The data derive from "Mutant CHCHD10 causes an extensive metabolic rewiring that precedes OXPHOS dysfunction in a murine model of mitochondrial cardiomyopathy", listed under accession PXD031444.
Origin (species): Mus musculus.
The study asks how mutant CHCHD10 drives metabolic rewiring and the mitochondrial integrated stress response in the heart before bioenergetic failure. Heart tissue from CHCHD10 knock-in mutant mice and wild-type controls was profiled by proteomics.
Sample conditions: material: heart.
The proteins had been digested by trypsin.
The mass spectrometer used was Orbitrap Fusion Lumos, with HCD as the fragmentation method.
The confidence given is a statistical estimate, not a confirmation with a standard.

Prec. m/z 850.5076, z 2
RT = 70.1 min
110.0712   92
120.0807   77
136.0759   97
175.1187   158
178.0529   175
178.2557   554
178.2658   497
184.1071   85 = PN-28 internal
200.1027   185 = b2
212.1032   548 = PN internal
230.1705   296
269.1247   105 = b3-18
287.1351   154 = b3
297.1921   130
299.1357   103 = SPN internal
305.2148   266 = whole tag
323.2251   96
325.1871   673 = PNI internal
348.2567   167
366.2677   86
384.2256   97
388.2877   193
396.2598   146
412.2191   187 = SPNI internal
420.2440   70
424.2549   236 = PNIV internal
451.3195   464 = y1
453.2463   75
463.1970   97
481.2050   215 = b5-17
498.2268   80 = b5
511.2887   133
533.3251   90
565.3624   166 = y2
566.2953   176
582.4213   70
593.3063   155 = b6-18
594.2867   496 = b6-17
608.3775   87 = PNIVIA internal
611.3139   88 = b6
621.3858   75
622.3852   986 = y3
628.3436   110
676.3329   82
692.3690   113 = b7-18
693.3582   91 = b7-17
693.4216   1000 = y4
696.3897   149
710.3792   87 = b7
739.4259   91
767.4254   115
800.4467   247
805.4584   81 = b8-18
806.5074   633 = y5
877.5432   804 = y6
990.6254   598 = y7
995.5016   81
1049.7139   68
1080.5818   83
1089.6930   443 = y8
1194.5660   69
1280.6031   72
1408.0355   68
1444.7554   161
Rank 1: QASPNIVIALAGNK(tmtpro) [0.99]
PTMs: a TMTpro tag on K14; Calculated monoisotopic mass: 1698.9953 Da; Mass error: +3.1 ppm; Organism: Mus musculus; Residues the ladder does not order: Q1-A2, P4-N5